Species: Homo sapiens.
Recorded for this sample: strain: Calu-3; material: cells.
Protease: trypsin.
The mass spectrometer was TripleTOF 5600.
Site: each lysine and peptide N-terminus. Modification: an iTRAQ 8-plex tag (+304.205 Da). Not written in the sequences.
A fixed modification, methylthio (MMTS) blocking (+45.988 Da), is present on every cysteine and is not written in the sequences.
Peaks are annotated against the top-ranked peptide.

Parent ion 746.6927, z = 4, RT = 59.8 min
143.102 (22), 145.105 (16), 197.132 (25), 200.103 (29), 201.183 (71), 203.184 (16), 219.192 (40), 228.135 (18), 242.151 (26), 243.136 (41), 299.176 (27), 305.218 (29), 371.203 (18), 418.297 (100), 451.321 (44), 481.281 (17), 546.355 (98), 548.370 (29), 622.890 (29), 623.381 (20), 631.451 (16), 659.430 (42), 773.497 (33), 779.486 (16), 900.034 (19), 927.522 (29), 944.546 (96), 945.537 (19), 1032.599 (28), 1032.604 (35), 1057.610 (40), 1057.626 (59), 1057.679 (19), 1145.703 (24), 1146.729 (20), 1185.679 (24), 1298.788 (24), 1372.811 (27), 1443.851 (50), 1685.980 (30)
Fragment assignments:
- 451.321: y1
- 548.370: y2
- 481.281: y5++
- 1032.604: y6
- 1145.703: y7
- 622.890: y8++
- 1372.811: y9
- 1443.851: y10
- 1685.980: y12
- 900.034: y13++
- 418.297: b1
- 546.355: b2
- 659.430: b3
- 773.497: b4
- 944.546: b6
- 1057.626: b7
- 1185.679: b8
- 1298.788: b9
- 927.522: b6-NH3
- 631.451: a3
- 200.103: int(AQ)
- 228.135: int(LN)
- 242.151: int(QL)
Potential peptides:
* LQLNGNLQLELAQVLAQERPK	99%
Elemental formula: C118[13C]14H227N37[15N]2O38 | Monoisotopic mass: 2982.7440 Da | Explained intensity: 66% | Cleavages seen: 16 of 20 | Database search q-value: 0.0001 | Protein's organism: Homo sapiens | Neutral mass: 2982.742 Da | Stretches of unproven order: G5-N6, E10-L11, Q17-R19